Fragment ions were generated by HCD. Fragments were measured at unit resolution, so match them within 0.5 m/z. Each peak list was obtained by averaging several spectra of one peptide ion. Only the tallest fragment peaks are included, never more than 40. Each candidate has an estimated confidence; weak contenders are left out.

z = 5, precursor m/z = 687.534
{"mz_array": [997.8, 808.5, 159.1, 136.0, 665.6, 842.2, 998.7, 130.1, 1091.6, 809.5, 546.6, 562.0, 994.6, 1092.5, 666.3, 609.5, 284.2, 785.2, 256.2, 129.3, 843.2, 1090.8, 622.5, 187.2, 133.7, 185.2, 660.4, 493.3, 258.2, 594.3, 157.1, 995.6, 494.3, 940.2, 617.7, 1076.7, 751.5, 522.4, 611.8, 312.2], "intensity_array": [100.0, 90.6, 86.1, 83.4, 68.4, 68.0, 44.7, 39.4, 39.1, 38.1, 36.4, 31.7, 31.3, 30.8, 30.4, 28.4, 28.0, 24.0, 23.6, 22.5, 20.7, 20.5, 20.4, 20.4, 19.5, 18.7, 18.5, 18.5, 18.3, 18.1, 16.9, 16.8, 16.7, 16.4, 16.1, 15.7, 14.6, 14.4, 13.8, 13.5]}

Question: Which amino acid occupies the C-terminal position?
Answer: Lysine, written K.

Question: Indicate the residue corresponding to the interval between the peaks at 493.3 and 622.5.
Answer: With a residue mass of 129.0, glutamate (E) matches the gap of 129.2.

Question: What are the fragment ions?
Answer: 493.3 (y4), 622.5 (y5 +E), 751.5 (y6 +E), 808.5 (y7 +G), 994.6 (y8 +W), 1091.6 (y9 +P), 546.6 (y9 2+), 185.2 (b2 +LA), 256.2 (b3 +A), 522.4 (b5 +EH), 609.5 (b6 +S), 785.2 (b14 2+), 842.2 (b15 2+ +N), 562.0 (b15 3+), 594.3 (b16 3+ +P), 940.2 (b17 2+ +V), 997.8 (b18 2+ +D), 665.6 (b18 3+), 1090.8 (b19 2+ +W), 130.1 (y1-NH3), 258.2 (y2-NH3), 157.1 (a2), 136.0 (Imm-Y), 159.1 (Imm-W), 809.5 (y7 isotope), 995.6 (y8 isotope), 1092.5 (y9 isotope)

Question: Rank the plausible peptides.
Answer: LAAEHSPYLLQHAHNPVDWYPWGEEAFQK 0.99

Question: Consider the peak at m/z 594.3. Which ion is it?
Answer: m/z 594.3 is b16 3+: the first 16 residues (LAAEHSPYLLQHAHNP), charge 3+.